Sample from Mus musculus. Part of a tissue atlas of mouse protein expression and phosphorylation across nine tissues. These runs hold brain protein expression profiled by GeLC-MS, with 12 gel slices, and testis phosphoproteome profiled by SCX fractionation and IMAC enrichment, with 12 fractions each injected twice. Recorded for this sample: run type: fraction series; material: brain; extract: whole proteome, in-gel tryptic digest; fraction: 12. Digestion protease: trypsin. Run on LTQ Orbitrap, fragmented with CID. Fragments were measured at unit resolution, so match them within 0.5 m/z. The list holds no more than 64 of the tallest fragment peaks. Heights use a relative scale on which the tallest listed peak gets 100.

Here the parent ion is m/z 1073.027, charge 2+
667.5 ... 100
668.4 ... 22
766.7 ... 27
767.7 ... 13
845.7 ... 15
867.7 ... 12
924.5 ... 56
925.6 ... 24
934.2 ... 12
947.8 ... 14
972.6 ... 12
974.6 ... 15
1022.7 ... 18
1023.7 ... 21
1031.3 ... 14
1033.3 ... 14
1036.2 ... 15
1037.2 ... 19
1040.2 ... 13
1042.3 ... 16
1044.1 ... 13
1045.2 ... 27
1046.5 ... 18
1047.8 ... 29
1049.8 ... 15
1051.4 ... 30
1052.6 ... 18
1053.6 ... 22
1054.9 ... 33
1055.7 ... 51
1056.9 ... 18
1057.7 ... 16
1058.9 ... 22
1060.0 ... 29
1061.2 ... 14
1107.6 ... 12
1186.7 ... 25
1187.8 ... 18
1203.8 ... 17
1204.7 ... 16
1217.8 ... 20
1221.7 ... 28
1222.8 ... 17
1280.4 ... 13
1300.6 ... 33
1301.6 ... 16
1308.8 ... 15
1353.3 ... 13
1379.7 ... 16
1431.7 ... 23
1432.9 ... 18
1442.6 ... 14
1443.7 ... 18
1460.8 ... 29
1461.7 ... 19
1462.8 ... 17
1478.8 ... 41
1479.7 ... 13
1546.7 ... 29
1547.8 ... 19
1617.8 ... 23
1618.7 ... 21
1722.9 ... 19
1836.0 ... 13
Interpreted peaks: 667.5 -> y5; 924.5 -> y8; 1186.7 -> y10; 1300.6 -> y11; 1431.7 -> y12; 1546.7 -> y13; 1617.8 -> y14; 1022.7 -> y18++; 1221.7 -> b11; 1379.7 -> b13; 1478.8 -> b14; 1722.9 -> b16; 1836.0 -> b17; 1053.6 -> y9-H2O; 1460.8 -> b14-H2O; 668.4 -> y5 M+1; 925.6 -> y8 M+1; 1187.8 -> y10 M+1; 1222.8 -> b11 M+1; 1301.6 -> y11 M+1; 1432.9 -> y12 M+1; 1461.7 -> b14-H2O M+1; 1479.7 -> b14 M+1; 1547.8 -> y13 M+1; 1618.7 -> y14 M+1
Ranked matches:
1. TTVLLADMNDFGTVN[+0.9840]EIYK (highly likely)
PTMs: deamidation on N15
Chemical formula: C95H149N21O33S
Monoisotopic mass: 2144.0347 Da
Intensity explained: 48%
Protein's organism: Mus musculus
Observed mass: 2144.039 Da